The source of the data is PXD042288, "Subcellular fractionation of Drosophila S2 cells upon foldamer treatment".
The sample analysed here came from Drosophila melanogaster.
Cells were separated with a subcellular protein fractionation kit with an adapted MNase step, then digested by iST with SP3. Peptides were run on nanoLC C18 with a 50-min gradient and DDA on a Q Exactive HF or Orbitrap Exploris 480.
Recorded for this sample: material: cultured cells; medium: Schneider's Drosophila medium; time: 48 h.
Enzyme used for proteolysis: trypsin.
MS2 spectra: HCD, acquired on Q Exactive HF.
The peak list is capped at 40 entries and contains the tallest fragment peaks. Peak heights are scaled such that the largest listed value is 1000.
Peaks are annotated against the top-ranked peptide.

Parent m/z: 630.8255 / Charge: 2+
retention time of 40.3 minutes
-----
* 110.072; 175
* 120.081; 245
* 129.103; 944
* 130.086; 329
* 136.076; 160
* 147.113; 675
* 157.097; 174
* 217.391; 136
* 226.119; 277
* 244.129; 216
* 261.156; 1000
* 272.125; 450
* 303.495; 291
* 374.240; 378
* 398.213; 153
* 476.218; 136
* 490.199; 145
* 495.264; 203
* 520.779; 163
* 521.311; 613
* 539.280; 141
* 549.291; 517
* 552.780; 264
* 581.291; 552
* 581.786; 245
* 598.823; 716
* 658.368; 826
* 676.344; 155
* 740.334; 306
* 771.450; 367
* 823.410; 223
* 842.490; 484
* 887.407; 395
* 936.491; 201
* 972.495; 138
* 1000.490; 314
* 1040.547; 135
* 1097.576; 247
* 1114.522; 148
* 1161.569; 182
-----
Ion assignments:
147.113 y1+ +K
261.156 y2+ +N
374.240 y3+ +L
521.311 y4+ +F
658.368 y5+ +H
771.450 y6+ +L
842.490 y7+ +A
495.264 y8++ +M(ox)
552.780 y9++ +D
1161.569 y10+ +G
581.291 y10++
157.097 b2+ +VG
272.125 b3+ +D
490.199 b5+ +M(ox)A
740.334 b7+ +LH
887.407 b8+ +F
1000.490 b9+ +L
1114.522 b10+ +N
130.086 y1-NH3+
972.495 y8-NH3+
1040.547 y9-CH4SO+
520.779 y9-CH4SO++
1097.576 y10-CH4SO+
549.291 y10-CH4SO++
539.280 b6-CH4SO+
676.344 b7-CH4SO+
823.410 b8-CH4SO+
936.491 b9-CH4SO+
129.103 a2+
244.129 a3+
598.823 prec-CH4SO++
110.072 imm. H
120.081 imm. F
Putative IDs:
1. VGDM(ox)ALHFLNK (confidence 99%)
Formula: C56H89N15O16S
Calculated mass: 1259.6332 Da
Precursor error: +2.5 ppm
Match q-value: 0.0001
Organism: Drosophila melanogaster
Precursor neutral mass: 1259.636 Da
Stretches of unproven order: none